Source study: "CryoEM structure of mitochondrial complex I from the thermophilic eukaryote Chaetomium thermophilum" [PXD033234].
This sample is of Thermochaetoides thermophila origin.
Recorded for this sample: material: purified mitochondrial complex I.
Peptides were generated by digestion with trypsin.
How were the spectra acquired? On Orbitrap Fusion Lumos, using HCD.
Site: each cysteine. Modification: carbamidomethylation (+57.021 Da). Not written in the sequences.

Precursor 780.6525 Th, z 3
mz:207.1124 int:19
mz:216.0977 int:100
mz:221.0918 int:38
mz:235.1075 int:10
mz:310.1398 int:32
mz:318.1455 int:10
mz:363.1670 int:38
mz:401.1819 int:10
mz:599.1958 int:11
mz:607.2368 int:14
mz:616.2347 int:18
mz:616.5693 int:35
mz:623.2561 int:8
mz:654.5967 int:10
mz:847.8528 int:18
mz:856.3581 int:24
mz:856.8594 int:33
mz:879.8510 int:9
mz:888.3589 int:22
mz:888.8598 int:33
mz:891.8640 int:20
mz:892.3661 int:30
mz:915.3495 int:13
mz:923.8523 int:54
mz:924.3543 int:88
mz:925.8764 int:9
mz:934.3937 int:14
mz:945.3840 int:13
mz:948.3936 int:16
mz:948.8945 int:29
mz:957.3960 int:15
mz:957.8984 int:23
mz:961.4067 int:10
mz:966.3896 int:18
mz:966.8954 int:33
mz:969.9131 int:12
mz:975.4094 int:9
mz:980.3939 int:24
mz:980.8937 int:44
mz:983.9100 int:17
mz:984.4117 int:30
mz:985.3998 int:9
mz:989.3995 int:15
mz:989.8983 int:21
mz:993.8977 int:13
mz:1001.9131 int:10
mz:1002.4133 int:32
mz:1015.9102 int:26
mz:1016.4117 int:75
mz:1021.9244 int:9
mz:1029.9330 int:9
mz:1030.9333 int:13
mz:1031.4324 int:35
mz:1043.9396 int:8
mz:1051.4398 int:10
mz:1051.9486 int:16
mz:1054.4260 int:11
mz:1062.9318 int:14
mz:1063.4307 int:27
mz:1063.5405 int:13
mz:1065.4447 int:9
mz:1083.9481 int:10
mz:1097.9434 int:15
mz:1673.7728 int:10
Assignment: TNFMAPGM[Oxidation]EEDRPMGQIAYGA with a calcium ion in place of two protons (+37.947 Da); the site is not settled
Match probability: 0.30
Runners-up: TNFMAPGMEEDRPM[Oxidation]GQIAYGA plus a calcium ion in place of two protons (+37.947 Da), site not determined, 0.05; something unlisted, 0.65
Precursor neutral mass: 2338.936 Da
Matched peaks (top candidate): y3 = 310.14; y10 = 1063.54; y16^2+ = 888.36; y18^2+ = 989.40; y19^2+ = 1062.93; b2 = 216.10; b3 = 363.17; b16^2+ = 923.85; b17^2+ = 980.39; b18^2+ = 1015.91; y16-64^2+ = 856.36; y16-17^2+ = 879.85; y18-64^2+ = 957.40; y18-17^2+ = 980.89; y19-64^2+ = 1030.93; y19-17^2+ = 1054.43; int EDR = 401.18; y16-64^2+ iso1 = 856.86; y16^2+ iso1 = 888.86; b16^2+ iso1 = 924.35; y18-64^2+ iso1 = 957.90; y18^2+ iso1 = 989.90; y19^2+ iso1 = 1063.43